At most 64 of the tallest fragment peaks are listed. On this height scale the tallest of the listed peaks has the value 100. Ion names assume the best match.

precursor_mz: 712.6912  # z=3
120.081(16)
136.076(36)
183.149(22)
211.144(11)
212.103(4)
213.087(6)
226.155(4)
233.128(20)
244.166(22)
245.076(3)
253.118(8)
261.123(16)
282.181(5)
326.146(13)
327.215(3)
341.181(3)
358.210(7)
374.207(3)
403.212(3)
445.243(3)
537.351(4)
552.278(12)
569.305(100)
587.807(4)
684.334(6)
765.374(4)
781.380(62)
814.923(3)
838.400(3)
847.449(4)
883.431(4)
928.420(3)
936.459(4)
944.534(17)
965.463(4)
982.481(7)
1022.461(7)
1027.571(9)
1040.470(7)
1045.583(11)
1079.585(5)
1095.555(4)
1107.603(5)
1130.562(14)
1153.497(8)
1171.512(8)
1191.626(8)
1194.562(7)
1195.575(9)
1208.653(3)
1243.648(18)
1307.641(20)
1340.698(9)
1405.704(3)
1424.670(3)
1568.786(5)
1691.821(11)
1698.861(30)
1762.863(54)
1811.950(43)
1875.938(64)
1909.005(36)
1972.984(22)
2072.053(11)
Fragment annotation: 244.166 = y2 +PK, 358.210 = y3 +N, 569.305 = y5 +PN, 684.334 = y6 +D, 781.380 = y7 +P, 928.420 = y8 +M[Oxidation], 1691.821 = y14, 1762.863 = y15 +A, 1875.938 = y16 +L, 1972.984 = y17 +P, 261.123 = b2 +YP, 374.207 = b3 +L, 445.243 = b4 +A, 944.534 = b8, 1107.603 = b9 +Y, 1208.653 = b10 +T, 226.155 = y2-H2O, 341.181 = y3-NH3, 552.278 = y5-NH3, 965.463 = y9-CH4SO, 1698.861 = y15-CH4SO, 1811.950 = y16-CH4SO, 1909.005 = y17-CH4SO, 1191.626 = b10-NH3, 233.128 = a2, 183.149 = internal PL-CO, 211.144 = internal PL, 212.103 = internal PN, 213.087 = internal PD, 282.181 = internal PLA, 326.146 = internal PNN, 327.215 = internal AVR, 537.351 = internal PLAVR, 120.081 = immonium F, 136.076 = immonium Y
Proposed sequence: YPLAVRPFYTM[Oxidation]PDPNNPK (prob. 0.99)
Modified residues: oxidation on M11
Molecular formula: C99H146N24O27S
Calculated mass: 2135.0510 Da
Precursor mass error: +0.4 ppm
Matched intensity: 77%
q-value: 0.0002
Neutral mass: 2135.052 Da
Stretches of unproven order: V5-F8, P14-N15, P17-K18

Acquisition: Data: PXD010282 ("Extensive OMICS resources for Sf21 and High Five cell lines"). The study covers Spodoptera frugiperda and Trichoplusia ni. Sample details: strain: High Five; material: cells; extract: tryptic peptides, high pH reversed-phase prefractionated; method: MaxQuant Andromeda peak list, HCD FTMS. The digestion used trypsin. Processing: isotope clusters collapsed and converted to charge 1; other peaks left as measured.